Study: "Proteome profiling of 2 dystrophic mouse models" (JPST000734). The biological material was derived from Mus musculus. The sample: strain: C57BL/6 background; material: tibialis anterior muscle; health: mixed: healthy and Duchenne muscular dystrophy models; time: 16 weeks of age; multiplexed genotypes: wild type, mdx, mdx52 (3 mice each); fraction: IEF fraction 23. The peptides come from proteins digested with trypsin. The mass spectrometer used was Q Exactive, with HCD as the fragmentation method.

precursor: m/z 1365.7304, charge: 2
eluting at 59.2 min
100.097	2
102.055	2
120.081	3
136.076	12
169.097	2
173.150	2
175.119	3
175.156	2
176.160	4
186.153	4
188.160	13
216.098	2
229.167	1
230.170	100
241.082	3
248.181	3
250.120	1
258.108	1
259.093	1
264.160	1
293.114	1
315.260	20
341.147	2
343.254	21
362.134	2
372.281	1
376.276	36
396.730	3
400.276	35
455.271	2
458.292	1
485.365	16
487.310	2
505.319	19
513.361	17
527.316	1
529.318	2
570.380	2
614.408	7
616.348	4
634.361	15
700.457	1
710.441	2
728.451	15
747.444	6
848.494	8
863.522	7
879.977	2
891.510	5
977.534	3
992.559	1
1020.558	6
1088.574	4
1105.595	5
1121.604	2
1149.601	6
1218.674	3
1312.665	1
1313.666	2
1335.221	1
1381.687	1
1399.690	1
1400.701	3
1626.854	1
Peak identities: [(230.17, "tag ion"), (376.28, "y1"), (400.28, "b2"), (343.25, "b1"), (315.26, "a1"), (505.32, "y2"), (513.36, "b3"), (485.37, "a3"), (728.45, "b5"), (634.36, "y3"), (136.08, "Imm-Y"), (848.49, "y5"), (863.52, "a6"), (614.41, "b4"), (1020.56, "b7"), (1149.60, "b8"), (747.44, "y4"), (1105.60, "y7"), (891.51, "b6"), (616.35, "y3-H2O"), (1088.57, "y7-NH3"), (241.08, "internal-EE-H2O"), (1218.67, "y8"), (977.53, "y6"), (487.31, "y2-H2O"), (102.06, "Imm-E"), (1313.67, "b9 13C"), (710.44, "b5-H2O"), (1121.60, "a8"), (216.10, "internal-TN"), (293.11, "internal-YE"), (1312.67, "b9"), (1381.69, "b10-H2O"), (992.56, "a7"), (1399.69, "b10"), (259.09, "internal-EE"), (372.28, "a2"), (700.46, "a5"), (258.11, "internal-QE")]
Assignment: [+229.1629]-IGITNYEEYSLIQETIEEK[+229.1629] (confidence 0.99)
Modified residues: a TMT 6/10/11-plex tag on the N-terminus and a TMT 6/10/11-plex tag on K19; Molecular formula: C117[13C]8H198N24[15N]2O41; Theoretical neutral mass: 2729.4417 Da; Precursor mass error: +1.7 ppm; Intensity explained: 86%; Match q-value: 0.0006; Organism: Mus musculus; Neutral mass: 2729.446 Da; Order not fixed by the main ion series: none